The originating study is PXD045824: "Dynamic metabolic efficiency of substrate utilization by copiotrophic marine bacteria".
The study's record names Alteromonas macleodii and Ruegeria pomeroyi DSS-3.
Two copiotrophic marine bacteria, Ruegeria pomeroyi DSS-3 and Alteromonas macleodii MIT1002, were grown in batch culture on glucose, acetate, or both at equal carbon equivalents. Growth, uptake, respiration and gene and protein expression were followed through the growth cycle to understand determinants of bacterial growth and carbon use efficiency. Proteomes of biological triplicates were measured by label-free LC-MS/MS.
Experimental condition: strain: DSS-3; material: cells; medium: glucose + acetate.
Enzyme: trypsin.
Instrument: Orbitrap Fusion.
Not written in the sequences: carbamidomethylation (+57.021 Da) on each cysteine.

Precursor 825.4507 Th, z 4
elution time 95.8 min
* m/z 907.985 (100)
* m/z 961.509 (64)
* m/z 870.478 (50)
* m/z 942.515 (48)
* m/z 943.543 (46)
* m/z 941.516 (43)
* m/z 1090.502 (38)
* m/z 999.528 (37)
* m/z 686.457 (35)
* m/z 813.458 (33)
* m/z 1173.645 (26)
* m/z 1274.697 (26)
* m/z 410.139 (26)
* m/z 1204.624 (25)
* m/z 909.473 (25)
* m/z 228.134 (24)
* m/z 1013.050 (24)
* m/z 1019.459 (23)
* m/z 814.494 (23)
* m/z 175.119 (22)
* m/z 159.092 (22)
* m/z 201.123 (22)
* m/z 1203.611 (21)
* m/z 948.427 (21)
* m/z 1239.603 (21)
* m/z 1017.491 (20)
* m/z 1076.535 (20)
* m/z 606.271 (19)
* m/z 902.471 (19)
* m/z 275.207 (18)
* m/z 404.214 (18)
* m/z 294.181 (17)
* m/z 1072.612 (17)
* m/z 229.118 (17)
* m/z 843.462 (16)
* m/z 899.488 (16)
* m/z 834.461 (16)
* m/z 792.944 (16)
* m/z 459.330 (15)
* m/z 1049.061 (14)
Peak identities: 275.207: y(2), 459.330: y(4), 686.457: y(7), 943.543: y(9), 1072.612: y(10), 1173.645: y(11), 1274.697: y(12), 229.118: b(2), 792.944: b(14)(2+), 843.462: b(15)(2+), 907.985: b(16)(2+), 1013.050: b(18)(2+), 834.461: b(15)-H2O(2+), 201.123: a(2), 228.134: int. GGI
ID: VEGNKVELSYRPVITEPLTTEEQGGIALKK
Chance of being right: 90%
Error: -2.5 ppm
Matched intensity: 38%
Bonds covered: 11 of 29
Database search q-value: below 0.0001
Protein: Succinate dehydrogenase flavoprotein subunit (sdhA, Q5LXE8)
Position in protein: 564-593
Precursor neutral mass: 3297.774 Da
Order not fixed by the main ion series: V1-E2, G3-I14, P17-L18, E22-Q23, G24-I26, A27-L28